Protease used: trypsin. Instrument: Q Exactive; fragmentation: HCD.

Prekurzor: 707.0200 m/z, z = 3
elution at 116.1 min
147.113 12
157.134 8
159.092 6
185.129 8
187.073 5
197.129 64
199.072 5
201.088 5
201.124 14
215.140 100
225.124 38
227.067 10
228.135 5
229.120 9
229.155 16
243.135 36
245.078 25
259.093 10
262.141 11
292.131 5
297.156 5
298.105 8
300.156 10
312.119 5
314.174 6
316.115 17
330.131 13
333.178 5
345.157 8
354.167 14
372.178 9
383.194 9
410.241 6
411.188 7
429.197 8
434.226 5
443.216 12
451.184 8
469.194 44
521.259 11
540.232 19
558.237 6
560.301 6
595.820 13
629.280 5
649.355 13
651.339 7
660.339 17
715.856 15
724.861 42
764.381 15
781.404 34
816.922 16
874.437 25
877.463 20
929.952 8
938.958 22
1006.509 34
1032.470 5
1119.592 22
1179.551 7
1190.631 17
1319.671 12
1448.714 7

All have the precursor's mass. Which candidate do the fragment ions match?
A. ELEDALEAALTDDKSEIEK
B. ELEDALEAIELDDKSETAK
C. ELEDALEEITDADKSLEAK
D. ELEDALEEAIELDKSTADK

Final answer: D, ELEDALEEAIELDKSTADK. Tally of matched b and y ions: 12 for A, 13 for B, 14 for C and 24 for D.

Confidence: 0.99
Explained peaks: y1 at 147.113, int(AL-28) at 157.134, int(AL) at 185.129, int(DA) at 187.073, int(EA) at 201.088, int(LD-28) at 201.124, a2 at 215.140, b2-18 at 225.124, int(ED-18) at 227.067, int(LD) at 229.120, b2 at 243.135, int(ED) at 245.078, int(EE) at 259.093, y2 at 262.141, int(EDA-18) at 298.105, int(DAL) at 300.156, int(EEA-18) at 312.119, int(ALE) at 314.174, int(EDA) at 316.115, int(EEA) at 330.131, y3 at 333.178, b3-18 at 354.167, b3 at 372.178, int(LEDA) at 429.197, y4 at 434.226, int(ALEE) at 443.216, b4-18 at 469.194, y5 at 521.259, b5-18 at 540.232, b5 at 558.237, y10(2+) at 560.301, y11(2+) at 595.820, y6 at 649.355, y12-18(2+) at 651.339, y12(2+) at 660.339, y13-18(2+) at 715.856, y13(2+) at 724.861, y7 at 764.381, y14(2+) at 781.404, y15(2+) at 816.922, y16(2+) at 874.437, y8 at 877.463, y17-18(2+) at 929.952, y17(2+) at 938.958, y9 at 1006.509, y10 at 1119.592, y11 at 1190.631, y12 at 1319.671, y13 at 1448.714